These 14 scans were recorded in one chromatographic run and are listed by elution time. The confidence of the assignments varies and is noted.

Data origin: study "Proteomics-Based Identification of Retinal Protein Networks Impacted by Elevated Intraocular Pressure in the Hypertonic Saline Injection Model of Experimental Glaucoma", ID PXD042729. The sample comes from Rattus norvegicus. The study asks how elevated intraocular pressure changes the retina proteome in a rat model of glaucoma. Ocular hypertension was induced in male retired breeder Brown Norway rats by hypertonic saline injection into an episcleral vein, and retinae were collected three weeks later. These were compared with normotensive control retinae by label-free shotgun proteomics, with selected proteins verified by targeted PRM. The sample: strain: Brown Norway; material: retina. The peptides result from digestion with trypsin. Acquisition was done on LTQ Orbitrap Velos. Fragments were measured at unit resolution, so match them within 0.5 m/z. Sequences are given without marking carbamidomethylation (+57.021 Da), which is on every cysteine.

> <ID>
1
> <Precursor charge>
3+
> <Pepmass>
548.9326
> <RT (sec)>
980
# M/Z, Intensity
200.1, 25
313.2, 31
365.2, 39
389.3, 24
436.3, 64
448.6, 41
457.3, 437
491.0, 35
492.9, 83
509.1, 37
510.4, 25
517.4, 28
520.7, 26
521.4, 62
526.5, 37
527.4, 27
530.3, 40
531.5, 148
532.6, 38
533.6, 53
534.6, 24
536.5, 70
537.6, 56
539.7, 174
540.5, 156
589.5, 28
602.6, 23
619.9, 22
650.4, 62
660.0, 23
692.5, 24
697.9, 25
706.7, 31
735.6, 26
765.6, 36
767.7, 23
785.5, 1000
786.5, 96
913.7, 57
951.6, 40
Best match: unassigned
Measured neutral mass: 1643.776 Da

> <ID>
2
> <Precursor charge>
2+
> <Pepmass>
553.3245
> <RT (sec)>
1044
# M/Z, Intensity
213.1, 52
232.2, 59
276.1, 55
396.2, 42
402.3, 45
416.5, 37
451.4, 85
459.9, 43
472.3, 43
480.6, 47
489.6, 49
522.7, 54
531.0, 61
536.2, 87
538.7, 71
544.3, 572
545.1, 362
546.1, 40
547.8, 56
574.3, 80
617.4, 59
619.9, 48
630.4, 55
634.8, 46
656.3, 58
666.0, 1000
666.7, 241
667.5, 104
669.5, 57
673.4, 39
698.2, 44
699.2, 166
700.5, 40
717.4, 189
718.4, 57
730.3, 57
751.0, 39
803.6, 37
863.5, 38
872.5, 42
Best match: FGALTAEKLR (more likely than not, 75%)
Measured neutral mass: 1104.634 Da
Ion assignments:
276.1	b3
451.4	y8^2+
472.3	b5-H2O
544.3	prec-H2O^2+
700.5	y6-NH3
717.4	y6
718.4	y6 13C

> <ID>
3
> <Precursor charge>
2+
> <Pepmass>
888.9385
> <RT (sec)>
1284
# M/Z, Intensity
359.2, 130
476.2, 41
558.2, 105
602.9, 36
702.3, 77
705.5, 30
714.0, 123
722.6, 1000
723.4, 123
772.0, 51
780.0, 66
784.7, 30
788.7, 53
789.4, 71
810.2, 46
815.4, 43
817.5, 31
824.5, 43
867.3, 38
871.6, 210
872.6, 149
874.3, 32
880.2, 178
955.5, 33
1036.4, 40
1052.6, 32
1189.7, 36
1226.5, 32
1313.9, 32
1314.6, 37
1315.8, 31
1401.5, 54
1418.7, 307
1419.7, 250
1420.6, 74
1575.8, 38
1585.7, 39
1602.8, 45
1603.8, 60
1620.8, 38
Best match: SSLAETLDSTGSLDPQR (about even, 45%)
Measured neutral mass: 1775.862 Da
Ion assignments:
359.2	b4
702.3	b7
789.4	a8
817.5	b8
880.2	prec-H2O^2+
1401.5	y13-NH3
1418.7	y13
1419.7	y13 13C

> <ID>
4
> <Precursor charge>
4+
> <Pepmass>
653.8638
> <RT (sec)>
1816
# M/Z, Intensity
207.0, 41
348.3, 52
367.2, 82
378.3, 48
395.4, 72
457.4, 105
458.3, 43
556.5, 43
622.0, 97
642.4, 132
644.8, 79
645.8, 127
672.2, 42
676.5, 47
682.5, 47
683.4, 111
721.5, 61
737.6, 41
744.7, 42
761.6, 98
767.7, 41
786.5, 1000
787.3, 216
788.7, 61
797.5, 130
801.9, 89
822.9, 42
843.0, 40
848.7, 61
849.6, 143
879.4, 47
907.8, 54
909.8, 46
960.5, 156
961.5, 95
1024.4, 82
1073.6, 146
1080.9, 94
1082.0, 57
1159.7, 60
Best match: no peptide assigned
Measured neutral mass: 2611.426 Da

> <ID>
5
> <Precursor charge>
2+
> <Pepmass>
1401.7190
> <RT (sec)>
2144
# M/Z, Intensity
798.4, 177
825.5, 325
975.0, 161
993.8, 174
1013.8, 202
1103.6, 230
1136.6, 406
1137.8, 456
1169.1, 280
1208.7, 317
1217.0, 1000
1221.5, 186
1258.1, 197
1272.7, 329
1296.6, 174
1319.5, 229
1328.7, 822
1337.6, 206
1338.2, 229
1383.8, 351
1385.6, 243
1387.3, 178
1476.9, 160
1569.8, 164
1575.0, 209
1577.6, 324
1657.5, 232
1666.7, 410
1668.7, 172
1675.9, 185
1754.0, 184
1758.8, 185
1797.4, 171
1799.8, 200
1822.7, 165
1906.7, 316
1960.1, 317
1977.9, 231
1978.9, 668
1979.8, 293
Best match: KIEPELDGSSAVTSHDSSTNGLIGFIK (highly likely, 90%)
Calculated monoisotopic mass: 2801.4083 Da; Mass error: +5.4 ppm; Share of listed intensity explained: 39%; Cleavages seen: 7 of 26; Measured neutral mass: 2801.423 Da
Ion assignments:
825.5	b7
1103.6	y22^2+
1136.6	y11
1208.7	b12-H2O
1217.0	y24^2+
1328.7	b26^2+ or y26-H2O^2+
1337.6	y26^2+
1666.7	b16
1675.9	y16
1754.0	b17
1822.7	b18-H2O
1977.9	y20

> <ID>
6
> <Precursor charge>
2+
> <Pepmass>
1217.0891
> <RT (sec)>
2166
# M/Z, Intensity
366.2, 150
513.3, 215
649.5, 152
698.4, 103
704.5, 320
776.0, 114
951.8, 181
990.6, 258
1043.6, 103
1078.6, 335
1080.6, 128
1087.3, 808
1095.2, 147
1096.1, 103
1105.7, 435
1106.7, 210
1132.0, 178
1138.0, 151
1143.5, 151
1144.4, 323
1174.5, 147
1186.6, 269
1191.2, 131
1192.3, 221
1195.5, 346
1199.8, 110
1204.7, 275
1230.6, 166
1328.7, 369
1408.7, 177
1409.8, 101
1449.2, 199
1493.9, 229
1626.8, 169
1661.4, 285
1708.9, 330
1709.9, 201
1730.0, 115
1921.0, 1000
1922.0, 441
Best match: FLHDPDATQGFVGCALSSNIQR (highly likely, 90%)
Calculated monoisotopic mass: 2432.1543 Da; Mass error: +3.8 ppm; Share of listed intensity explained: 55%; Cleavages seen: 8 of 21; Measured neutral mass: 2432.164 Da
Ion assignments:
513.3	b4
704.5	y6
1087.3	y20^2+
1105.7	y10
1106.7	y10 13C
1143.5	y21^2+
1186.6	y11-H2O
1204.7	y11
1328.7	b12
1408.7	y13
1409.8	y13 13C
1708.9	y16
1709.9	y16 13C
1730.0	b16
1921.0	y18
1922.0	y18 13C

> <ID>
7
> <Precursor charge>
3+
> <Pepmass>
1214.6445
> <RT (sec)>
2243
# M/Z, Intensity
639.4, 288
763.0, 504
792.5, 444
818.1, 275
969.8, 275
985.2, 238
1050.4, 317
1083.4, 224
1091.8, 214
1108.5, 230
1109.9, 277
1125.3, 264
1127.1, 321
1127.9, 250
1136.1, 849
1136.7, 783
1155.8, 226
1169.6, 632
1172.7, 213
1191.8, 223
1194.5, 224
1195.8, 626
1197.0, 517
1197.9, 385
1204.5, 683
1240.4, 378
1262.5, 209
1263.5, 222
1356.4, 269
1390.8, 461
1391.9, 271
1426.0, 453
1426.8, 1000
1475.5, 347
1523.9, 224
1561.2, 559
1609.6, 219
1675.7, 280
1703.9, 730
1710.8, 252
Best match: HVGDLGNVAAGKDGVANVSIEDRVISLSGEHSIIGR (about even, 60%)
Measured neutral mass: 3640.912 Da
Ion assignments:
792.5	b8
1136.1	y34^3+
1155.8	y11
1204.5	y23^2+
1262.5	y24^2+
1426.0	y28^2+
1475.5	y29^2+
1523.9	y14
1561.2	y31^2+

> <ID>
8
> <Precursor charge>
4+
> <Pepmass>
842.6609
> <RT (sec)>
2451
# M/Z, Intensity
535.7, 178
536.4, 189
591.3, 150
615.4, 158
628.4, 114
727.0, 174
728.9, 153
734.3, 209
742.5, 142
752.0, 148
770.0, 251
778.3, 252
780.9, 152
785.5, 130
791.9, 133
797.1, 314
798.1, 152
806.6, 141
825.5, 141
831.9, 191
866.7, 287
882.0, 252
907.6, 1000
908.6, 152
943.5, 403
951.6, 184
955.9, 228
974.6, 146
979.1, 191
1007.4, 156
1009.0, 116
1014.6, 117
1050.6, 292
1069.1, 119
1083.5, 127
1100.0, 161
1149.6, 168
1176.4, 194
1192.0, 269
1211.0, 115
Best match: GHVSAGSNQTMVVSGAAGACGSLAGQIGHLLGCSR (about even, 60%)
Measured neutral mass: 3366.614 Da
Ion assignments:
535.7	b11^2+
742.5	b16^2+
778.3	b17^2+
806.6	b18^2+
907.6	y18^2+
1007.4	y21^2+
1050.6	b23^2+ or y22^2+
1100.0	y23^2+
1149.6	y24^2+

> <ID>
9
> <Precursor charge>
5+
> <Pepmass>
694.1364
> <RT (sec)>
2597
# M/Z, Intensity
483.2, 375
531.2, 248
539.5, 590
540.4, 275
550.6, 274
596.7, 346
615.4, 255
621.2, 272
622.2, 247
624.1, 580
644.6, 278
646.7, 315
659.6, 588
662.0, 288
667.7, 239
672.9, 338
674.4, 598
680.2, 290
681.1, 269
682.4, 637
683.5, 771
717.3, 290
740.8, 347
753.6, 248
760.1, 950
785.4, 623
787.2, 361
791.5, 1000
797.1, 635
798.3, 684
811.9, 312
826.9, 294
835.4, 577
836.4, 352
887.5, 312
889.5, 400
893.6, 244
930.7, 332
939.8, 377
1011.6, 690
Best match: no reliable match
Measured neutral mass: 3465.646 Da

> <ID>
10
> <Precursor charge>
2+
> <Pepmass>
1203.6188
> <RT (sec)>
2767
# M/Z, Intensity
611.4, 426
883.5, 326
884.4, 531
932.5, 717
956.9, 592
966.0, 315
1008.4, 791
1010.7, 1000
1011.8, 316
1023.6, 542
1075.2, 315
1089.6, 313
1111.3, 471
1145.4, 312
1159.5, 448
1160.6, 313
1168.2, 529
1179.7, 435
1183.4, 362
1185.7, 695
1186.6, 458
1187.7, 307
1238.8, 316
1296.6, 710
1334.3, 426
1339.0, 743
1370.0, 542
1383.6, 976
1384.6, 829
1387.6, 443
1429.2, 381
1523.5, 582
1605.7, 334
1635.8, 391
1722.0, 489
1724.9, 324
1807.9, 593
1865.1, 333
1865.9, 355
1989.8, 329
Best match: LSGEGVGPVNISVVTNSLSSGYGGR (highly likely, 90%)
Calculated monoisotopic mass: 2405.2187 Da; Mass error: +1.8 ppm; Share of listed intensity explained: 28%; Cleavages seen: 6 of 24; Measured neutral mass: 2405.223 Da
Ion assignments:
883.5	y9
932.5	y19^2+
1010.7	y21^2+
1023.6	b11
1075.2	y22^2+
1296.6	y13
1383.6	y14
1384.6	y14 13C

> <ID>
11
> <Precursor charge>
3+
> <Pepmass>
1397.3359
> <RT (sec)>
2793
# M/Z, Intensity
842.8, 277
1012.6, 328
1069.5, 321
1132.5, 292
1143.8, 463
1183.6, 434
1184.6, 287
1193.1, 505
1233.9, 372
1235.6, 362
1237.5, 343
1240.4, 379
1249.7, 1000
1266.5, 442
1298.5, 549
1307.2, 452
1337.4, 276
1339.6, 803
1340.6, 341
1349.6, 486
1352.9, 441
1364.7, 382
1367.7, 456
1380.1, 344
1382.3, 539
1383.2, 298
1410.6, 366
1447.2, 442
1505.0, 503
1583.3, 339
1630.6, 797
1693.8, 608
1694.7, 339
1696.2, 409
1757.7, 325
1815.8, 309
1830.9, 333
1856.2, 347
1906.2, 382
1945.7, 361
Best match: SQCLAEIEHDNIPADLPSIAADFVEDKEVCKNYAEAK (highly likely, 90%)
Calculated monoisotopic mass: 4188.9620 Da; Mass error: +5.7 ppm; Share of listed intensity explained: 28%; Cleavages seen: 7 of 36; Measured neutral mass: 4188.986 Da
Ion assignments:
1183.6	b10
1184.6	b10 13C
1339.6	y11
1340.6	y11 13C
1410.6	b12
1447.2	y26^2+
1630.6	y29^2+
1693.8	b15
1694.7	b15 13C
1815.8	y32^2+

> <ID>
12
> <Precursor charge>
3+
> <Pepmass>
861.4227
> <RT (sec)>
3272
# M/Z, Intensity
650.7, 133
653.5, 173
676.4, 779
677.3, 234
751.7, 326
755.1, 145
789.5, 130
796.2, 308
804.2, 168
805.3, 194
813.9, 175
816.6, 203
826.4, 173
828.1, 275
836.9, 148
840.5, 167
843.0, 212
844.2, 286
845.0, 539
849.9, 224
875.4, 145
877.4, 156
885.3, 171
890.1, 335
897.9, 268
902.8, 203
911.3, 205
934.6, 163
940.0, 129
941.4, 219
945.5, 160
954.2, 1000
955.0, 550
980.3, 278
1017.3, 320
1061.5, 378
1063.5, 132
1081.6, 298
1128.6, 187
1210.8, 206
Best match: EKEFFDVWPVLMGEAQPYSGPR (highly likely, 90%)
Calculated monoisotopic mass: 2581.2311 Da; Mass error: +5.9 ppm; Share of listed intensity explained: 42%; Cleavages seen: 7 of 21; Measured neutral mass: 2581.246 Da
Ion assignments:
653.5	y12^2+
676.4	y6
677.3	y6 13C
751.7	y14^2+
796.2	b6
804.2	y7
875.4	y8
877.4	b7-H2O
890.1	b15^2+
954.2	b16^2+
1061.5	y10
1063.5	b8-H2O
1081.6	b8

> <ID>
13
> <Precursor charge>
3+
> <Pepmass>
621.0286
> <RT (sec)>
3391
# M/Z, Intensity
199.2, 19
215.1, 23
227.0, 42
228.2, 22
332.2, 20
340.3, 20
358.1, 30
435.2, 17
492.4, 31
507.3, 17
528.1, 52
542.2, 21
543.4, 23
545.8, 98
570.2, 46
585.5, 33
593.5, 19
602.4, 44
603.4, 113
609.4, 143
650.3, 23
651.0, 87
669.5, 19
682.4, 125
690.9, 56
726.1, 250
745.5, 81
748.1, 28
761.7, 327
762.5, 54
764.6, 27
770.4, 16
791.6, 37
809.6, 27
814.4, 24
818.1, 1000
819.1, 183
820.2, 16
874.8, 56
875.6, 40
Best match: ILLANFLAQTEALMKGK (highly likely, 90%)
Calculated monoisotopic mass: 1860.0543 Da; Mass error: +5.2 ppm; Share of listed intensity explained: 57%; Cleavages seen: 5 of 16; Measured neutral mass: 1860.064 Da
Ion assignments:
227.0	b2
340.3	b3
543.4	b10^2+
545.8	y15^3+
690.9	b13-H2O^2+
726.1	y13^2+
761.7	y14^2+
818.1	y15^2+
874.8	y16^2+

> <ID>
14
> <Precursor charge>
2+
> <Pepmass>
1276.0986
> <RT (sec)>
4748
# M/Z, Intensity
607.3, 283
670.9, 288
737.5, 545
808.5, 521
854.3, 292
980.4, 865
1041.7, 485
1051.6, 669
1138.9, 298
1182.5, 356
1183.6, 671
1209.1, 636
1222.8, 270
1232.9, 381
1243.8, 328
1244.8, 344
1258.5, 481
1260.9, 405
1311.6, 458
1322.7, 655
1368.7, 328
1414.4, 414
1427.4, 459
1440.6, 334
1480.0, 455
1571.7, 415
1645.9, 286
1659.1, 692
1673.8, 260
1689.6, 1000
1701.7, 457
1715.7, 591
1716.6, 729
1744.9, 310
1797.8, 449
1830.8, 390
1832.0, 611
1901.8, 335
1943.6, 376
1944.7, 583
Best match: unknown
Measured neutral mass: 2550.183 Da